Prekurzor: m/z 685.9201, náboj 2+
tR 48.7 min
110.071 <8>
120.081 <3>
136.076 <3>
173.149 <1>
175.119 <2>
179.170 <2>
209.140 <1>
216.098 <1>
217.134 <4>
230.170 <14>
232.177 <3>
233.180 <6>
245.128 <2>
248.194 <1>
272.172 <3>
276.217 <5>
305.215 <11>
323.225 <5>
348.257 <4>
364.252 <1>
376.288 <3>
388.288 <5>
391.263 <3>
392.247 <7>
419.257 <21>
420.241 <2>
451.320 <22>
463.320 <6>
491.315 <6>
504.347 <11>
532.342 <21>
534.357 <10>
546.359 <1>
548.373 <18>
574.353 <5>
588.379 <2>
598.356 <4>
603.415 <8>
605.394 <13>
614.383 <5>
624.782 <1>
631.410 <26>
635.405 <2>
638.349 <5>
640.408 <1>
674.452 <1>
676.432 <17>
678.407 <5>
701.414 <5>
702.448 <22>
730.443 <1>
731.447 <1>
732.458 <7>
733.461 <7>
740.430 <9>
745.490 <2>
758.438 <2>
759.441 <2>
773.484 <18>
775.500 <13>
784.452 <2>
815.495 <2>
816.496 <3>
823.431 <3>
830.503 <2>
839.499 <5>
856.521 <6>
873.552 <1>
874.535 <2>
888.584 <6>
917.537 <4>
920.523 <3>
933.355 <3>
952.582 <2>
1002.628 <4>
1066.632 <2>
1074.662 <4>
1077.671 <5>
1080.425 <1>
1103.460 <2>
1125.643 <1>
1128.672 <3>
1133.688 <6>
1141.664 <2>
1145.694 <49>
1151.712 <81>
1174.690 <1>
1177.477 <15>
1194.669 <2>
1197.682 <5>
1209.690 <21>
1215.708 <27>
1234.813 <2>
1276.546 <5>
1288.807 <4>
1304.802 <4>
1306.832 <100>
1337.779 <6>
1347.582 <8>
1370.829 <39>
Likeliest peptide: [+304.2071]-NIVAAM[+15.9949]K[+304.2071] (confident)
Elemental formula: C48[13C]14H109N11[15N]4O16S
Calculated monoisotopic mass: 1369.8249 Da
Mass error: +0.6 ppm
Intensity explained: 35%
Cleavages seen: 6 of 6
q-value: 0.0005
Source protein: Flavin reductase (NADPH) (Blvrb, A0A8I5ZUN1)
Position in protein: 93-99
Observed mass: 1369.826 Da
Fragment assignments:
cleaved tag: 305.215
a(1): 391.263
b(1): 419.257
y(1): 451.320
a(2): 504.347
b(2): 532.342
y(2)-CH4SO: 534.357
y(2): 598.356
a(3): 603.415
y(3)-CH4SO: 605.394
b(3)-NH3: 614.383
b(3): 631.410
a(4): 674.452
y(4)-CH4SO: 676.432
b(4): 702.448
y(4): 740.430
a(5): 745.490
b(5): 773.484
y(5)-CH4SO: 775.500
y(5): 839.499
b(6)-CH4SO: 856.521
y(6)-CH4SO: 888.584
b(6): 920.523
y(6): 952.582
parent: 1370.829

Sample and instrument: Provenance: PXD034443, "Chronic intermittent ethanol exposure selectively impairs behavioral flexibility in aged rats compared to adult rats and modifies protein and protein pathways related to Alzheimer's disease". Derived from Rattus norvegicus. Proteolysis: trypsin. Run on Q Exactive HF.